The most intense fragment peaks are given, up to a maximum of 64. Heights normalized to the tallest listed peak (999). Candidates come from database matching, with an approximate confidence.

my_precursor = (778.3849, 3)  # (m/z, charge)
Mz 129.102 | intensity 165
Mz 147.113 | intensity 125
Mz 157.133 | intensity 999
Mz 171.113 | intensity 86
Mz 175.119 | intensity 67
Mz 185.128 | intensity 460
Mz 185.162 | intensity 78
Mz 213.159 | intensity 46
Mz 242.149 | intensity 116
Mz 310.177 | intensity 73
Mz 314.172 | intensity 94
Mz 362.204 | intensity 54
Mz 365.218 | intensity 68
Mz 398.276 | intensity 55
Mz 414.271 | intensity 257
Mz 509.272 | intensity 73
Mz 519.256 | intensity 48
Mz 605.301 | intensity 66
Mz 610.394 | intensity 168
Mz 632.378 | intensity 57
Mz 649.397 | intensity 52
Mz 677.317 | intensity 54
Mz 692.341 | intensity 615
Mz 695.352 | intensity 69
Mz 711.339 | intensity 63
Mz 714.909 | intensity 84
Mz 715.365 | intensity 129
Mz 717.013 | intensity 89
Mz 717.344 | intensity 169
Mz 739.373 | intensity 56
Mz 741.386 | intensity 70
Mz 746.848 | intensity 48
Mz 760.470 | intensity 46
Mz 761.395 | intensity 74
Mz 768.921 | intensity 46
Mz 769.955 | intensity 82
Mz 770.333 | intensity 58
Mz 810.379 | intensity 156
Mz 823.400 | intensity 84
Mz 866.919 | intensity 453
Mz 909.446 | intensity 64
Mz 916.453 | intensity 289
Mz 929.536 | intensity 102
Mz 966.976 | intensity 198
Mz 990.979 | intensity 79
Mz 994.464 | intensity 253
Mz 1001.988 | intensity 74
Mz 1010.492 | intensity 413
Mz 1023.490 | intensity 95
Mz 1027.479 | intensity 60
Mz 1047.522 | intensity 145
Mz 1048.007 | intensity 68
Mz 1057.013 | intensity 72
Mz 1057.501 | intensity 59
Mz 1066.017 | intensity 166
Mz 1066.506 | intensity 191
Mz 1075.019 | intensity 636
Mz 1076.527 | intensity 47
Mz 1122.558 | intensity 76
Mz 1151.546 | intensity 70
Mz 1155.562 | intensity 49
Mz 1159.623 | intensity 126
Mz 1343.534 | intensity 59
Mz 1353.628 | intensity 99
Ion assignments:
- 147.113: y1
- 362.204: y3
- 605.301: y5
- 994.464: y8
- 1122.558: y9
- 715.365: y12^2
- 823.400: y14^2
- 866.919: y15^2
- 916.453: y16^2
- 966.976: y17^2
- 1010.492: y18^2
- 1075.019: y19^2
- 717.013: y19^3
- 185.128: b2
- 314.172: b3
- 129.102: y1-H2O
- 1001.988: y18-NH3^2
- 1066.017: y19-H2O^2
- 1066.506: y19-NH3^2
- 157.133: a2
- 717.344: y19^3 iso1
Likeliest peptide: AIESTVSTDGHLKPYEGWTNK
Conf.: almost certain, 99%
PTMs: none
Molecular formula: C103H157N27O35
Calculated monoisotopic mass: 2332.1335 Da
Mass error: -0.3 ppm
Share of listed intensity explained: 57%
Backbone bonds with an ion: 12 of 20
Protein's organism: Bacteroides intestinalis
Measured neutral mass: 2332.133 Da

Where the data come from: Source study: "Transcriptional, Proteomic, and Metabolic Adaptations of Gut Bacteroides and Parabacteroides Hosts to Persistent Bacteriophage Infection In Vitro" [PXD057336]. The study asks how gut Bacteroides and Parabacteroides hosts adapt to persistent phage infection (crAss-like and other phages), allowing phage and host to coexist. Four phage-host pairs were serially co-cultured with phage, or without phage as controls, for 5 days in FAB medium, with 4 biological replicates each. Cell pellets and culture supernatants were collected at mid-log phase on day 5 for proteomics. Proteins were digested with trypsin. For these measurements the instrument was Orbitrap Exploris 480 and fragmentation was done by HCD.